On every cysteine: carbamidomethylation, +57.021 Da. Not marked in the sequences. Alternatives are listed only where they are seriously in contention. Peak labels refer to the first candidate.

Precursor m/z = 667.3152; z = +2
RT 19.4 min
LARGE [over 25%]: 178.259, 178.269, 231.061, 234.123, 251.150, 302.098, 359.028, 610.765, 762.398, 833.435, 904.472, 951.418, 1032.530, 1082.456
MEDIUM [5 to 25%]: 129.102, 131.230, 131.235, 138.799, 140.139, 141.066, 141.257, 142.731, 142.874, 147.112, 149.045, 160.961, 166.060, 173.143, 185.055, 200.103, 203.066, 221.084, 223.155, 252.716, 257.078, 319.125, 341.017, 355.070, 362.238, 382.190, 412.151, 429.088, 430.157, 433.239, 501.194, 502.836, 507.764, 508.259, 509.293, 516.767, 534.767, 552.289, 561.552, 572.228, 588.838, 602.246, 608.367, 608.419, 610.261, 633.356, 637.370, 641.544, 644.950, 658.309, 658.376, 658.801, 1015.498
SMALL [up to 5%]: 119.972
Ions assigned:
ion	m/z
y(1)	147.112
y(3)	362.238
y(6)	633.356
y(7)	762.398
y(8)	833.435
y(9)	904.472
y(10)	1032.530
y(10)^2	516.767
y(11)^2	552.289
b(2)	231.061
b(3)	302.098
b(4)	430.157
b(5)	501.194
b(6)	572.228
y(1)-H2O	129.102
y(10)-NH3	1015.498
y(10)-H2O^2	507.764
y(10)-NH3^2	508.259
a(2)	203.066
prec-H2O^2	658.309
prec-NH3^2	658.801
AQ internal	200.103
Shortlist:
* DDAQAAEAEASKK (high, 99%)
Modified residues: none
Elemental formula: C53H88N16O24
Mass error: +0.1 ppm
Share of listed intensity explained: 42%
Source protein: Neuromodulin (GAP43, A0A8I5N5I7)
Residues: 92-104
Precursor neutral mass: 1332.616 Da
Order not fixed by the main ion series: A8-A10, S11-K12

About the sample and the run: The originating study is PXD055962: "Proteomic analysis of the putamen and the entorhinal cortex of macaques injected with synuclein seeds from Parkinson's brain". The sample was digested using trypsin. For these measurements the instrument was Orbitrap Fusion Lumos and fragmentation was done by HCD.